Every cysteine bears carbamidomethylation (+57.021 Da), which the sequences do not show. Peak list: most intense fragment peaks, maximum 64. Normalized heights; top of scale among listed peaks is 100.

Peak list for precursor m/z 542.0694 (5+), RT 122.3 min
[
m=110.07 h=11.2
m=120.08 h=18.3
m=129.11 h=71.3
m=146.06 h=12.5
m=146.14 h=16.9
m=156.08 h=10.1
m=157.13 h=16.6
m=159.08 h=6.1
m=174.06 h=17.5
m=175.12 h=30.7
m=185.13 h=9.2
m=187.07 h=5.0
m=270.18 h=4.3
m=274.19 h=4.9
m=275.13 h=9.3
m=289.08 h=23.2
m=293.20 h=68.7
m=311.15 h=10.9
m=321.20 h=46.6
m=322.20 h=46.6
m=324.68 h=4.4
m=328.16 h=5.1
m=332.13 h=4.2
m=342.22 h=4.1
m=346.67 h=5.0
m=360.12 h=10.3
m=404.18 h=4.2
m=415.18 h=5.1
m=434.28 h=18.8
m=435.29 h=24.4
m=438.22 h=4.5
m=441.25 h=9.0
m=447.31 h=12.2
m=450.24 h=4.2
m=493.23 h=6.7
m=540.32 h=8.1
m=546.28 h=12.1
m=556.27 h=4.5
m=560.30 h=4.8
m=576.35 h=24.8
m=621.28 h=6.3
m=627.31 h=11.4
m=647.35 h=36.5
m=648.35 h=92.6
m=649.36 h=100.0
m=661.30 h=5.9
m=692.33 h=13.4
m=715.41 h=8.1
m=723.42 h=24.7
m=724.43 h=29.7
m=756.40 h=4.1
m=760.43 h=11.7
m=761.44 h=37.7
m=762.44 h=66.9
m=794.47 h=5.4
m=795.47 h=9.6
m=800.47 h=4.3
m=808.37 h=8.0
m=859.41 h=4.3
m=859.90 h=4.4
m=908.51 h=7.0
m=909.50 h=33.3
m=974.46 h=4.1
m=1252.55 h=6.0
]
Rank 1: HHFAQAIAILNTHGCNIFDHFSR
Assignment confidence: probable
Monoisotopic mass: 2705.3034 Da; Mass error: +2.7 ppm; Intensity explained: 14%; Bonds covered: 11 of 22; From protein: cGMP-dependent 3',5'-cyclic phosphodiesterase (PDE2A, O00408); Protein's organism: Homo sapiens; Order taken from the database: F3-A4, I7-I9, L10-H13, C15-I17, H20-S22
Fragment assignments:
- 175.12: y1
- 120.08: imm F
- 692.33: b6
- 546.28: y4
- 110.07: imm H
- 311.15: b5^2
- 275.13: b2
- 808.37: y6
- 493.23: b4
- 621.28: b5
- 1252.55: y10
- 661.30: y5
- 346.67: b6^2
- 859.41: y14^2
- 404.18: b3-18
- 756.40: b14^2

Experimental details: Species: Homo sapiens. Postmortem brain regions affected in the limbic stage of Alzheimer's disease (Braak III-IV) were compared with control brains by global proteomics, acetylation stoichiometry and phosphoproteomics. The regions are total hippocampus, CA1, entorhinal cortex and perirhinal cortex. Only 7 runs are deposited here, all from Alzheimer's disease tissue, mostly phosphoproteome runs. Sample conditions: material: brain tissue, entorhinal cortex; clinical group: Alzheimer's disease (Braak stage III-IV); extract: NAS-d3 chemical acetylation, unenriched peptides (global proteome and acetylome). Proteins were digested with trypsin. Peptides were fragmented with HCD and the spectra were recorded on Q Exactive HF.